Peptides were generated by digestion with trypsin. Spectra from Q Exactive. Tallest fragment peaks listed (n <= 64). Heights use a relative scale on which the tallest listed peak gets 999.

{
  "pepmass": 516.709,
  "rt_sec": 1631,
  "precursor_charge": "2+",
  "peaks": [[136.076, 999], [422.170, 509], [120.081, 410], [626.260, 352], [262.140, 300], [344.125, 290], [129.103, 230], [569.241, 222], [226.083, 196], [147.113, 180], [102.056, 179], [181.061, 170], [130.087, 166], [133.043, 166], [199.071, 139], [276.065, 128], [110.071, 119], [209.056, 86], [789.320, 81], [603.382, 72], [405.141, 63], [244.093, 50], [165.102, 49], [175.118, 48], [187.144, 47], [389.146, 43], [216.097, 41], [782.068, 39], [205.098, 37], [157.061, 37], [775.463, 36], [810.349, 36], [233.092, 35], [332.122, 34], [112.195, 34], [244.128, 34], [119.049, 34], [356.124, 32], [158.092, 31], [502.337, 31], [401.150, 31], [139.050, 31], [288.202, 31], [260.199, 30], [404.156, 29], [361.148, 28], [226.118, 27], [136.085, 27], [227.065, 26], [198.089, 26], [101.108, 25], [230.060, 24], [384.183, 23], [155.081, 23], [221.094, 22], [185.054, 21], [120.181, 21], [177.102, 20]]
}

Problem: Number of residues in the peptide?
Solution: It contains 8 residues.

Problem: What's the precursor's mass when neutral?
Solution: (m/z − 1.00728) × 2 = 1031.403 Da.

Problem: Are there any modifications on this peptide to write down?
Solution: Yes. What should be reported: carbamidomethylation on C6.

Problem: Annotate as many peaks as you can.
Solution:
mz,ion
101.108,imm K
102.056,a1
120.081,imm F
129.103,y1-H2O
130.087,y1-NH3
133.043,imm C(cam)
136.076,imm Y
147.113,y1
177.102,int(GF-CO)
205.098,int(GF)
216.097,a2
221.094,int(YG)
226.083,b2-H2O
227.065,b2-NH3
244.093,b2
244.128,y2-H2O
262.140,y2
276.065,int(C[Carbamidomethyl]D)
389.146,b3-H2O
404.156,y3-H2O
405.141,y3-NH3
422.170,y3
569.241,y4
626.260,y5
789.320,y6

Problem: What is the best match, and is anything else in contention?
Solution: {"ENYGFC[Carbamidomethyl]DK": "99%"}